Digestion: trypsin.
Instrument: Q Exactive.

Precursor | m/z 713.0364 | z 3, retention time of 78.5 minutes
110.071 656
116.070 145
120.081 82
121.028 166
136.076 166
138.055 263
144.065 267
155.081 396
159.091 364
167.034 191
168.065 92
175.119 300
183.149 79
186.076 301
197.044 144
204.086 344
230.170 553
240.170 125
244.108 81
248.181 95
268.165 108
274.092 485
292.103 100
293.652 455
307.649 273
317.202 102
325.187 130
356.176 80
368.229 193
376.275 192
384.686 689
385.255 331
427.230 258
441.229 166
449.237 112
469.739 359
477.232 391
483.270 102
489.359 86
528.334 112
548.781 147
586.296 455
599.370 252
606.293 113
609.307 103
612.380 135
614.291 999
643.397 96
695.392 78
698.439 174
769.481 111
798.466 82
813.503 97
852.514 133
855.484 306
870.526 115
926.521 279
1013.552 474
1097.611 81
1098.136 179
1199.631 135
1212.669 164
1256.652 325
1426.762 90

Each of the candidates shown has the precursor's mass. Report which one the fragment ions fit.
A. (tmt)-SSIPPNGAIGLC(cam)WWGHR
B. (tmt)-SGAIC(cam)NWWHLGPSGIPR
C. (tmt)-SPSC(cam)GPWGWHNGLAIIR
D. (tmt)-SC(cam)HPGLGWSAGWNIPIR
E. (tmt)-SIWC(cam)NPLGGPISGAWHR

Candidate D.

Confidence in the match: 0.99
What each peak is: immonium H (110.071); int. PG (155.081); immonium W (159.091); y1+ (175.119); whole tag (230.170); int. GW (244.108); int. PGL (268.165); b3++ (307.649); b1+ (317.202); int. NIP (325.187); b4++ (356.176); y3-NH3+ (368.229); b5++ (384.686); y3+ (385.255); b6++ (441.229); a2+ (449.237); b7++ (469.739); b2+ (477.232); a3+ (586.296); b9++ (606.293); y5+ (612.380); b3+ (614.291); y6+ (798.466); y7+ (855.484); y8+ (926.521); y9+ (1013.552); y10+ (1199.631); y11+ (1256.652); y13+ (1426.762)